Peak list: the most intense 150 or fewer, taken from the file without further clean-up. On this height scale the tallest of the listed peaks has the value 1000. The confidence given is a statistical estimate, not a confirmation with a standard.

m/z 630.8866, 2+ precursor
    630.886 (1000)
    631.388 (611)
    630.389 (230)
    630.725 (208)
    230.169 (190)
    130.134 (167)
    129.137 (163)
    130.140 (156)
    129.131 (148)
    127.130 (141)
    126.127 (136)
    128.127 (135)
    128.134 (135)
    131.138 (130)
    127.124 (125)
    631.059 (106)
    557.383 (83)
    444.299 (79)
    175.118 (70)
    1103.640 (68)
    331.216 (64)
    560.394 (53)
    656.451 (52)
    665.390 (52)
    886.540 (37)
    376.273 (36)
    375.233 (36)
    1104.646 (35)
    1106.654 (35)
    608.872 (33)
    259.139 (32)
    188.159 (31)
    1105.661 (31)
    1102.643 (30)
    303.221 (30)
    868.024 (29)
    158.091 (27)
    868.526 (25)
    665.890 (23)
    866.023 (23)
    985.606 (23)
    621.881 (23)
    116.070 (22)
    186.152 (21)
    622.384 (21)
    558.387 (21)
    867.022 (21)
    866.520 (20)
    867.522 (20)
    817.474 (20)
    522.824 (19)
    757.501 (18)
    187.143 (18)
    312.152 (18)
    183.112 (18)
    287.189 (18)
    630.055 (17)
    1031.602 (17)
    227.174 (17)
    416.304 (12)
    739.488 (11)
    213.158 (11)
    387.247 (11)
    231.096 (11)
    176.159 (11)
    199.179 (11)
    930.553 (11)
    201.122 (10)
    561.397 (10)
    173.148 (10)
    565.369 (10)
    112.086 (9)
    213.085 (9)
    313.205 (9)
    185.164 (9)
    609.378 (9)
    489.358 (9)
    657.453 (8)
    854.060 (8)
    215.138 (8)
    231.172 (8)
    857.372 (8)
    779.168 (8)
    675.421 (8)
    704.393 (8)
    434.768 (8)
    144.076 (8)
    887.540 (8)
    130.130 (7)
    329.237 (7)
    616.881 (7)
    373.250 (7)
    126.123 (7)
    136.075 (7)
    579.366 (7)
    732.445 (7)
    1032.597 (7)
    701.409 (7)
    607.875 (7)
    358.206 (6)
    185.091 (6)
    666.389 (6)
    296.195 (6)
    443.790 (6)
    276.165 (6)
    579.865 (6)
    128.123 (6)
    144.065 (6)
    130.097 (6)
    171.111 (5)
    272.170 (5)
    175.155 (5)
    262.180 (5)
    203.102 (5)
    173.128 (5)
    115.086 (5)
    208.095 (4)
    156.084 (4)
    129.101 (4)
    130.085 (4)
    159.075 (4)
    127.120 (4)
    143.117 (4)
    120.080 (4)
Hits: {"(tmt)-TLLVTEVTR": 0.99}
Modified residues: a TMT 6/10/11-plex tag on the N-terminus; Precursor mass error: -5.2 ppm; Intensity explained: 71%; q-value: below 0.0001; From protein: SH3 domain-binding protein 4 (Sh3bp4, Q9JJS5); Protein positions: 501-509; Measured neutral mass: 1259.759 Da
Interpreted peaks:
y1 175.12
y2 276.17
y3 375.23
y6 704.39
y7 817.47
y8 930.55
b1 331.22
b2 444.30
b3 557.38
b4 656.45
b5 757.50
b6 886.54
b7 985.61
y1-NH3 158.09
y2-NH3 259.14
y3-NH3 358.21
b5-H2O 739.49
a1 303.22
a2 416.30
precursor-H2O^2+ 621.88
precursor^2+ 630.89
immonium R-NH3 112.09
intact tag 230.17
reporter 126.12
reporter 126.13
reporter 127.12
reporter 127.12
reporter 127.13
reporter 128.12
reporter 128.13
reporter 128.13
reporter 129.13
reporter 129.14
reporter 130.13
reporter 130.13
reporter 130.14
reporter 131.14
intact tag iso1 231.17
b3 iso1 558.39
precursor-H2O^2+ iso1 622.38
precursor^2+ iso1 631.39
b4 iso1 657.45
b6 iso1 887.54

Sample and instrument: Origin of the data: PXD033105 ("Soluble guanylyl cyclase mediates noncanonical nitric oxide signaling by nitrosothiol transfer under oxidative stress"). Organisms in this study: Mus musculus and Rattus norvegicus. Digest: trypsin. The peptides were measured on Q Exactive HF.